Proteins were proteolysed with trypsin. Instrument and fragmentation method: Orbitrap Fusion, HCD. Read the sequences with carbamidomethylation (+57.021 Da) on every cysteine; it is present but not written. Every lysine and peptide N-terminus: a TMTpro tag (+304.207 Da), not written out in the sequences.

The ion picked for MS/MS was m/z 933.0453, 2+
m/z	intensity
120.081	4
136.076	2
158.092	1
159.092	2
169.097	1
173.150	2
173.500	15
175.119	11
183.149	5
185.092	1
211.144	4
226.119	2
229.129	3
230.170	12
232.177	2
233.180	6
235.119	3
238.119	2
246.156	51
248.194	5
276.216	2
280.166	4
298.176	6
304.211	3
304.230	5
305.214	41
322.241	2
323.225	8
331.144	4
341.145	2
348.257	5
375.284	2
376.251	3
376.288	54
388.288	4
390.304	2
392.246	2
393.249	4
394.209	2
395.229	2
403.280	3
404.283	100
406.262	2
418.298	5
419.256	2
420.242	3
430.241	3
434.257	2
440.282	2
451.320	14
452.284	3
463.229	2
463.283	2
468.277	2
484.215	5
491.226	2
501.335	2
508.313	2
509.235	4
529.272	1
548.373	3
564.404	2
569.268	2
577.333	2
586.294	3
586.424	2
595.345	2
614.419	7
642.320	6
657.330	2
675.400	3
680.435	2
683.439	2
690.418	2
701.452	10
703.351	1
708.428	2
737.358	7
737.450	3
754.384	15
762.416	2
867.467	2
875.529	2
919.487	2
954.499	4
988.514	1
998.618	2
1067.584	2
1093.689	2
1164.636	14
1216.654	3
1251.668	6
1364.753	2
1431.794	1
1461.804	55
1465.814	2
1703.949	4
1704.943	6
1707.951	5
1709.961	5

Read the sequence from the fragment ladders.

The precursor at m/z 933.0453, charge 2+, has a neutral mass of 1864.076 Da.

Series: y; read from: C-terminus; start: water plus a proton (19.018):
y1 175.119: +156.101 = R
y2 246.156: +71.037 = A
y? 529.272: +283.116 = a gap (could be P + W, in either order)
y? 586.294: +57.022 = G
y? 657.330: +71.036 = A
y? 754.384: +97.054 = P
y? 867.467: +113.083 = L/I
y? 954.499: +87.032 = S
y? 1067.584: +113.085 = L/I
y? 1164.636: +97.052 = P
y? 1251.668: +87.032 = S
y? 1364.753: +113.085 = L/I
y? 1461.804: +97.051 = P
From: last y ion; to: whole peptide (MH+); difference: 403.28 = V with the terminal +304.21

b series, read from the N-terminus, beginning at a proton (1.007):
b1 404.283: +403.276 = V with the terminal +304.21
b2 501.335: +97.052 = P
b3 614.419: +113.084 = L/I
b4 701.452: +87.033 = S
b? 998.618: +297.166 = residues left unassigned

Partial sequence: VPLSPLSLPAG[283.116 Da]AR. L = Leu or Ile.

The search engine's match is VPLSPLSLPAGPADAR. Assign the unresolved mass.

Gap 283.116 -> PAD (283.117)
Peptide mass: 1864.074 Da (calculated).

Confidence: very strong, 99%
Assigned peaks: 158.092 -> y1-NH3, 169.097 -> internal PA, 175.119 -> y1, 183.149 -> internal PL-CO, 185.092 -> internal SP, 211.144 -> internal PL, 226.119 -> internal PAG, 229.129 -> y2-NH3, 246.156 -> y2, 280.166 -> internal PLS-H2O, 298.176 -> internal PLS, 305.214 -> intact tag, 341.145 -> internal GPAD, 376.288 -> a1, 394.209 -> internal PAGPA, 395.229 -> internal PLSP, 404.283 -> b1, 501.335 -> b2, 508.313 -> internal PLSPL, 509.235 -> internal PAGPAD, 529.272 -> y5, 569.268 -> y6-NH3, 586.294 -> y6, 586.424 -> a3, 595.345 -> internal PLSPLS, 614.419 -> b3, 657.330 -> y7, 683.439 -> b4-H2O, 701.452 -> b4, 737.358 -> y8-NH3, 754.384 -> y8, 867.467 -> y9, 954.499 -> y10, 998.618 -> b7, 1067.584 -> y11, 1093.689 -> b8-H2O, 1164.636 -> y12, 1251.668 -> y13, 1364.753 -> y14, 1461.804 -> y15